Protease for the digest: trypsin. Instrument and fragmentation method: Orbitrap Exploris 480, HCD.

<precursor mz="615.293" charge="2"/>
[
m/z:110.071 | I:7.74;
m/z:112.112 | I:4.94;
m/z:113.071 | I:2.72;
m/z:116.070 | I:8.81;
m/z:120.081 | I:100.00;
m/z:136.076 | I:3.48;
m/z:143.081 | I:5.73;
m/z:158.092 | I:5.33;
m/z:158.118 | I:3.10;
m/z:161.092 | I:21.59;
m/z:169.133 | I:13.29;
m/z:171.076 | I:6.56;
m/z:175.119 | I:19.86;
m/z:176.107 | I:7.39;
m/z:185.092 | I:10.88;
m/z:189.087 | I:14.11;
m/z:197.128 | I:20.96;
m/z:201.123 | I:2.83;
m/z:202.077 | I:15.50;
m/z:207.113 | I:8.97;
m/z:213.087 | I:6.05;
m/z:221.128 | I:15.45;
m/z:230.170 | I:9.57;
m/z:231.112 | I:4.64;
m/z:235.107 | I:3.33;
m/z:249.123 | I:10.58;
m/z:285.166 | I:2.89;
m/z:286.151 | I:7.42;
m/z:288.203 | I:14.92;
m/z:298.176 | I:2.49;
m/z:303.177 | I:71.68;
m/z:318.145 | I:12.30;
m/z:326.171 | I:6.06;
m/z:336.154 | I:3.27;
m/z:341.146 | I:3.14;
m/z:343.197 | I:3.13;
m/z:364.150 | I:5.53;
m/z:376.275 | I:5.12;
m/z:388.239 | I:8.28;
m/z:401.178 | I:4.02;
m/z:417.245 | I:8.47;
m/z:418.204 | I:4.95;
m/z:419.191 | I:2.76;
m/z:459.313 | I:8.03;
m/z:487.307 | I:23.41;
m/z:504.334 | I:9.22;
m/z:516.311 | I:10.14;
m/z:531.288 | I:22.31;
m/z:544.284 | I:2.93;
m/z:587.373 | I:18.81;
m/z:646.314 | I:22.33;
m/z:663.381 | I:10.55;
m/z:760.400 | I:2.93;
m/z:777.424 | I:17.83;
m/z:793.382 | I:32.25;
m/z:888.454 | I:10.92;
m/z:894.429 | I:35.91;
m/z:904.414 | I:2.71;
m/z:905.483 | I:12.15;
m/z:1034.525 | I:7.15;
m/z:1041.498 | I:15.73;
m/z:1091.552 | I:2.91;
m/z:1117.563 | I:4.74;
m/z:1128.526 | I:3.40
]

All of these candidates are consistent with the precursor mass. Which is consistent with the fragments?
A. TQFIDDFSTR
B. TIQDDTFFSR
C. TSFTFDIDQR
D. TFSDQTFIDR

Pick C, TSFTFDIDQR. b and y ions that find a matching peak: 2 for A, 3 for B, 11 for C and 6 for D.

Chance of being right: 99%
Fragment assignments: 120.081 (Imm-F) | 158.092 (y1-NH3) | 161.092 (a2) | 171.076 (b2-H2O) | 175.119 (y1) | 189.087 (b2) | 207.113 (int SF-CO) | 221.128 (int FT-CO) | 231.112 (int FT-H2O) | 235.107 (int SF) | 249.123 (int FT) | 285.166 (y2-H2O) | 286.151 (y2-NH3) | 303.177 (y2) | 318.145 (b3-H2O) | 336.154 (b3) | 364.150 (int TFD) | 401.178 (y3-NH3) | 418.204 (y3) | 419.191 (b4-H2O) | 531.288 (y4) | 646.314 (y5) | 793.382 (y6) | 894.429 (y7) | 1041.498 (y8) | 1128.526 (y9)